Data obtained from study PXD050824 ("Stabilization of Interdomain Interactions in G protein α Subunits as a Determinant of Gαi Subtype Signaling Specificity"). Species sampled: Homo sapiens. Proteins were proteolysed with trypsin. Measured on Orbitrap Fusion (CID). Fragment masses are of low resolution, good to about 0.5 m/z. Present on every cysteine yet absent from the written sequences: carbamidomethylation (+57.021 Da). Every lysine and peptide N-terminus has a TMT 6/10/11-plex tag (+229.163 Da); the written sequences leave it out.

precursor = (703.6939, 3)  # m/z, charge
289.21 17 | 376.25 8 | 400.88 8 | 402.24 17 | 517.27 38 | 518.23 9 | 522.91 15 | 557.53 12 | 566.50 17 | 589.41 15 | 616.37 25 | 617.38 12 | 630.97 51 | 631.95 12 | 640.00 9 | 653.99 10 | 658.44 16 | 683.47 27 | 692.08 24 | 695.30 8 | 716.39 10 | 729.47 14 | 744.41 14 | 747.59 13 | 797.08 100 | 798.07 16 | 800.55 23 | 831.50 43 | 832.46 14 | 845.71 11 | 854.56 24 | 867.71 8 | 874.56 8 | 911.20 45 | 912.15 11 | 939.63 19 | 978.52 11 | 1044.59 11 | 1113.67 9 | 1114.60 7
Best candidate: VDTIAADESFSQVDLGGR (0.99)
Mods: only the fixed ones
Calculated mass: 2108.0589 Da
Matched intensity: 79%
Backbone bonds with an ion: 12 of 17
Taxon: Homo sapiens
Residues the ladder does not order: V1-I4, D7-E8, G17-R18
Marked peaks:
* 289.21 = y3
* 402.24 = y4
* 517.27 = y5
* 616.37 = y6
* 744.41 = y7
* 831.50 = y8
* 978.52 = y9
* 658.44 = b4
* 729.47 = b5
* 800.55 = b6
* 400.88 = b6++
* 1044.59 = b8
* 522.91 = b8++
* 566.50 = b9++
* 640.00 = b10++
* 683.47 = b11++
* 747.59 = b12++
* 797.08 = b13++
* 854.56 = b14++
* 911.20 = b15++
* 939.63 = b16++
* 557.53 = b9-H2O++
* 630.97 = b10-H2O++
* 518.23 = y5 M+1
* 617.38 = y6 M+1
* 832.46 = y8 M+1